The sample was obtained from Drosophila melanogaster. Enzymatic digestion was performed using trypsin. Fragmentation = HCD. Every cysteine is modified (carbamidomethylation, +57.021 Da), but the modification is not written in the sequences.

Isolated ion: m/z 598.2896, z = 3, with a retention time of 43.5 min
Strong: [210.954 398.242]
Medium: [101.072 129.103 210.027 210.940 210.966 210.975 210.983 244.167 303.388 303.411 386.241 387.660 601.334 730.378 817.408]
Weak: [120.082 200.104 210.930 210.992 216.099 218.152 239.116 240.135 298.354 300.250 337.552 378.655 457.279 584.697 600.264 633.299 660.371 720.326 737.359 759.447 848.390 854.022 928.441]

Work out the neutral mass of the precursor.
It comes to 1791.847 Da, via (m/z − 1.00728) × 3.

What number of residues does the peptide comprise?
It has 17 residues.

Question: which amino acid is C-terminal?
Lysine, K.

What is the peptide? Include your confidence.
  KQFNDSQQSEGSAPAAK: confident, 99%

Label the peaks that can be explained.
{"Q immonium": 101.072, "F immonium": 120.082, "y1-H2O": 129.103, "int. GSA": 216.099, "y2": 218.152, "b2-NH3": 240.135, "y4": 386.241, "y5": 457.279, "y7": 601.334, "b5": 633.299, "b6": 720.326, "y8": 730.378, "y9": 817.408, "b7": 848.390, "y10-NH3": 928.441}

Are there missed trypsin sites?
1, located after K1.

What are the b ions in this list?
b5, b6 and b7.

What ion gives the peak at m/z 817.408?
The ion y9 accounts for m/z 817.408: the last 9 residues (SEGSAPAAK), charge 1+.

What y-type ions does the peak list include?
y2, y4, y5, y7, y8 and y9.